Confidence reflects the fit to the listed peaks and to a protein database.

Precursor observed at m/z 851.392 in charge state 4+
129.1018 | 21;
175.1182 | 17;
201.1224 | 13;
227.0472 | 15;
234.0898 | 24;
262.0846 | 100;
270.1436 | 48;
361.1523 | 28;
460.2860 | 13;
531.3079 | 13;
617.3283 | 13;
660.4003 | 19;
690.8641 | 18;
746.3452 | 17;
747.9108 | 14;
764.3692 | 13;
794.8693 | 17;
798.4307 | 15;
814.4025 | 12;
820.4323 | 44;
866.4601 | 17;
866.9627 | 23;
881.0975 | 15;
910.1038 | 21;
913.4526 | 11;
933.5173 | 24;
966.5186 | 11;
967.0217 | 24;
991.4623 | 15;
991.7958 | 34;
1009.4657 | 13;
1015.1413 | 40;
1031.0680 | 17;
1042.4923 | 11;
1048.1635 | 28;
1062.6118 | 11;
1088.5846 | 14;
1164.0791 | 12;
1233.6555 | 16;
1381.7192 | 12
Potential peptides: {"TC[Carbamidomethyl]VADESAENC[Trioxidation]DKSLHTLFGDKLC[Carbamidomethyl]TVATLR": "very weak"}
Explained peaks: b2 (262.0846), y7 (820.4323), b3 (361.1523), y17 2+ isotope (967.0217), a2 (234.0898), y8 (933.5173), y15 2+ isotope (866.9627), y6 (660.4003), y12 2+ (690.8641), y1 (175.1182), y15 2+ (866.4601), y11 (1233.6555), y11 2+ (617.3283), internal SL (201.1224), y4 (460.2860), y9 2+ (531.3079), y17 2+ (966.5186)

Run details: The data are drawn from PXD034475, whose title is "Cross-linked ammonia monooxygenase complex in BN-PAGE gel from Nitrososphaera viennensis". The sample under study is from Nitrososphaera viennensis EN76. Conditions of this sample: strain: EN76; material: membrane protein complex (ammonia monooxygenase band); treatment: DSSO cross-linking; medium: freshwater medium with ammonium chloride and pyruvate, continuous culture; extract: DDM membrane extract, BN-PAGE band 7. Proteolytic enzyme: trypsin. Acquired on Q Exactive HF with HCD.